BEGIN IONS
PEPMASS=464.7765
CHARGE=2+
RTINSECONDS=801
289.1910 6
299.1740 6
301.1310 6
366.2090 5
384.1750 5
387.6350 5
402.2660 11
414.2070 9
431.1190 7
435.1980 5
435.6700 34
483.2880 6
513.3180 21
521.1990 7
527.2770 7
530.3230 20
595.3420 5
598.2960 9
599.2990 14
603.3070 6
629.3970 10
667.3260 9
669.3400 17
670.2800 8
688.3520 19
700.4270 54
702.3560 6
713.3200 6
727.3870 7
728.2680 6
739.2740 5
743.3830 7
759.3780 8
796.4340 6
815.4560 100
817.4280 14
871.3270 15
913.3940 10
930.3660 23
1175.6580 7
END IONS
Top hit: IDAVQLAAK
ID confidence: 50%
Other candidates: IDAVQIAAK (confidence 50%)
The I/L forms fit the peaks equally well.
Observed mass: 927.538 Da
Annotation, taking the likeliest candidate: 402.2660 -> y4 | 527.2770 -> b5 | 530.3230 -> y5 | 629.3970 -> y6 | 700.4270 -> y7 | 815.4560 -> y8

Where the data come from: Enzyme used for proteolysis: trypsin. Analysis was carried out on timsTOF Pro.